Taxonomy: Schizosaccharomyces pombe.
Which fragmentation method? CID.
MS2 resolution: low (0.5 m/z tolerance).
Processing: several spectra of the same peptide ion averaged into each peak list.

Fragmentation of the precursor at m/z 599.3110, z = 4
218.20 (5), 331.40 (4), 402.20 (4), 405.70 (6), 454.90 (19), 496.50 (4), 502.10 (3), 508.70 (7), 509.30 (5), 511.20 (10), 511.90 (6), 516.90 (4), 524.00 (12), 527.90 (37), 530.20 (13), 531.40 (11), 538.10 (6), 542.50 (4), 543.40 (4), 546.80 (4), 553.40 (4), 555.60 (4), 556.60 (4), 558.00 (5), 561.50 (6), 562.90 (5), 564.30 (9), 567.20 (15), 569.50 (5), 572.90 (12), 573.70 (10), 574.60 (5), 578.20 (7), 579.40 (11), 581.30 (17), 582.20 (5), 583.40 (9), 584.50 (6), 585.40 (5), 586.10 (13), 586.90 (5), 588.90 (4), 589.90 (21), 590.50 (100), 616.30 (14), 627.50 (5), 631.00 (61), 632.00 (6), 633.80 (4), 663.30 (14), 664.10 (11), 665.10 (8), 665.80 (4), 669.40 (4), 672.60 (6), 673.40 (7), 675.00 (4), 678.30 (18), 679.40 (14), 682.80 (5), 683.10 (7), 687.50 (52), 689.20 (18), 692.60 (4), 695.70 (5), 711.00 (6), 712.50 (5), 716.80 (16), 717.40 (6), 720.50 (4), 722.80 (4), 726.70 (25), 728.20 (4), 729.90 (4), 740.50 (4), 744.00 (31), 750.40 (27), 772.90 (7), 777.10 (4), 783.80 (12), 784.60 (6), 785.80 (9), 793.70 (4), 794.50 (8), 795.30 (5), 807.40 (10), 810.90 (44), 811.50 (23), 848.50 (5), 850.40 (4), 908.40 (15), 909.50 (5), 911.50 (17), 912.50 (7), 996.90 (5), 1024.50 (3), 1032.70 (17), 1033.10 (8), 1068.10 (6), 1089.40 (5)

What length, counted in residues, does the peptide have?
Peptide length = 21 residues.

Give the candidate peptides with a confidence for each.
DIIHTDHSIEVIITEM[Oxidation]EALAK, 99%

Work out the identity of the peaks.
218.20 -> y2 | 402.20 -> y4 | 454.90 -> y8(2+) | 511.20 -> y9(2+) | 530.20 -> b14(3+) | 581.30 -> b10(2+) | 631.00 -> b11(2+) | 678.30 -> y6 | 687.50 -> b12(2+) | 726.70 -> b19(3+) | 744.00 -> b13(2+) | 750.40 -> b20(3+) | 794.50 -> b14(2+) | 807.40 -> y7 | 908.40 -> y8 | 909.50 -> y8 isotope | 1032.70 -> b18(2+)

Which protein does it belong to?
U1 snRNP-associated protein usp106 (usp106, Q9USM4), residues 122 to 142.

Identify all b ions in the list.
b10, b11, b12, b13, b14, b18, b19 and b20.